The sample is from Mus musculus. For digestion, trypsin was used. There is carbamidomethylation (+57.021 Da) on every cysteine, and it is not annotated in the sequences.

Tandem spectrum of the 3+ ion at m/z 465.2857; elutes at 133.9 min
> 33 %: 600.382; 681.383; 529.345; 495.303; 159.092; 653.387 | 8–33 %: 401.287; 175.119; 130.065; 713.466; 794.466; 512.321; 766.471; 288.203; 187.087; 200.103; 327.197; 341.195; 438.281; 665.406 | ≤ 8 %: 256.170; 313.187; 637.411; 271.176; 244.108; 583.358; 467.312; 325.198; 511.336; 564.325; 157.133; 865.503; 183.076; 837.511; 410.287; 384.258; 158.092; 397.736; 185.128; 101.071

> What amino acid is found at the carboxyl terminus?
Arginine (R).

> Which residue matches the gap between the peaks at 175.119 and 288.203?
With a residue mass of 113.084, leucine or isoleucine (L/I) matches the gap of 113.084.

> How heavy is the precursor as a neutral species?
Applying (m/z − 1.00728) × 3 yields 1392.835 Da.

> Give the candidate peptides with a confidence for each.
RPALGWLAQLLR (near certain, 99%)

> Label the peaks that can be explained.
175.119 y1 | 288.203 y2 | 401.287 y3 | 529.345 y4 | 600.382 y5 | 713.466 y6 | 325.198 b3 | 438.281 b4 | 495.303 b5 | 681.383 b6 | 341.195 b6^2+ | 794.466 b7 | 397.736 b7^2+ | 865.503 b8 | 158.092 y1-17 | 271.176 y2-17 | 384.258 y3-17 | 511.336 y4-18 | 512.321 y4-17 | 583.358 y5-17 | 410.287 a4 | 467.312 a5 | 653.387 a6 | 766.471 a7 | 837.511 a8 | 157.133 int. AL-28 | 185.128 int. AL | 200.103 int. AQ | 244.108 int. GW | 313.187 int. LAQ | 101.071 imm Q | 159.092 imm W

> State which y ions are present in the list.
y1, y2, y3, y4, y5 and y6.

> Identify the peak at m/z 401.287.
m/z 401.287: y3, the last 3 residues (LLR), charge 1+.

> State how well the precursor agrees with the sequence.
Calculated m/z: 465.2857; error: -0.1 ppm.

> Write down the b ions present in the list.
b3, b4, b5, b6, b7 and b8.